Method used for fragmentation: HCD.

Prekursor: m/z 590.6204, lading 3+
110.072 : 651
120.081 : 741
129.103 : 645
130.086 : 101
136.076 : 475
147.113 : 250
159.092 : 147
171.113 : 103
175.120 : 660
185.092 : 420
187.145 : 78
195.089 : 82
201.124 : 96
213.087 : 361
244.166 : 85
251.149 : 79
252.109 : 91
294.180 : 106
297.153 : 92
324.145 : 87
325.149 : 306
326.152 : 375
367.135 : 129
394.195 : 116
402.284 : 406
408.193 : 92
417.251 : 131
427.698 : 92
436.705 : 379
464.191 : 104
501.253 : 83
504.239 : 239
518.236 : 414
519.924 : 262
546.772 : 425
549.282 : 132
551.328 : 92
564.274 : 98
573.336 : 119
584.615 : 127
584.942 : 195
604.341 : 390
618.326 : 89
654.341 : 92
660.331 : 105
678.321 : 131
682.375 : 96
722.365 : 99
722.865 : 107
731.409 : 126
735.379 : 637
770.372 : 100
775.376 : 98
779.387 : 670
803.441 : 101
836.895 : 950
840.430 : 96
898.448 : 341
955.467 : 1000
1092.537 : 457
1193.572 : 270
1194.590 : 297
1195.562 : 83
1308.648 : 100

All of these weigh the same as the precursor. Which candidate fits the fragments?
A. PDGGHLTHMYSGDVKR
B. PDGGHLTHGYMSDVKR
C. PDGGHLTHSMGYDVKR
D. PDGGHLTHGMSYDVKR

Answer: B
Matched b and y ions per candidate: 13 for A, 18 for B, 13 for C and 15 for D.

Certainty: 99%
Fragment matches:
110.07 → immonium H
136.08 → immonium Y
175.12 → y1
185.09 → a2
195.09 → internal-GH
213.09 → b2
251.15 → internal-HL
252.11 → internal-GGH
367.14 → internal-DGGH
402.28 → y3
408.19 → b8(2+)
427.70 → b9-18(2+)
436.71 → b9(2+)
464.19 → b5
518.24 → b10(2+)
519.92 → y14(3+)
546.77 → y9(2+)
584.62 → prec-18(3+)
584.94 → prec-17(3+)
604.34 → y5
678.32 → b7
722.37 → y12(2+)
722.87 → y12(2+)+i
735.38 → y6
770.37 → y14-18(2+)
779.39 → y14(2+)
836.90 → y15(2+)
898.45 → y7
955.47 → y8
1092.54 → y9
1193.57 → y10